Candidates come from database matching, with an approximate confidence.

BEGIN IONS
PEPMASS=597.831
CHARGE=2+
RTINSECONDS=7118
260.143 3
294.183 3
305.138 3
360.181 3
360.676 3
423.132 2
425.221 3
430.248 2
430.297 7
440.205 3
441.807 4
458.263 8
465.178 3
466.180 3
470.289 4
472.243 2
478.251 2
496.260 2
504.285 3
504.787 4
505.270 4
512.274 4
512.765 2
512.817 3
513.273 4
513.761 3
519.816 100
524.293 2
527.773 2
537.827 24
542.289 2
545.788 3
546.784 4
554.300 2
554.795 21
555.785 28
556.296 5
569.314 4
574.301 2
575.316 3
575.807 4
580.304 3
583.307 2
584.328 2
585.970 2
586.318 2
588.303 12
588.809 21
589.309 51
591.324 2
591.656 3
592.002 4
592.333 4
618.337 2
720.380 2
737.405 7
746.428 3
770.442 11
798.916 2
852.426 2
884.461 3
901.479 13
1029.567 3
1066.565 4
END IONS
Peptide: KTLDQAIMKF
Certainty: almost certain
Close rivals: none
Modifications: none
Chemical formula: C54H91N13O15S
Theoretical neutral mass: 1193.6478 Da
Matched intensity: 25%
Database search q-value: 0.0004
Taxon: Homo sapiens
Precursor neutral mass: 1193.647 Da
Stretches of unproven order: T2-L3, A6-I7
Interpreted peaks: y2 (294.18), y3 (425.22), b4 (458.26), b5 (586.32), precursor-NH3++ (589.31), y6-NH3 (720.38), y6 (737.41), b7 (770.44), y7 (852.43), b8-NH3 (884.46), b8 (901.48), b9 (1029.57), y9 (1066.57)

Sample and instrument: Sample origin: Homo sapiens. Sample conditions: material: peripheral blood mononuclear cells; clinical group: acute myeloid leukemia; extract: HLA-bound peptides (immunoprecipitation). Note that the peptides were measured with no protease digestion. Fragmentation type: CID.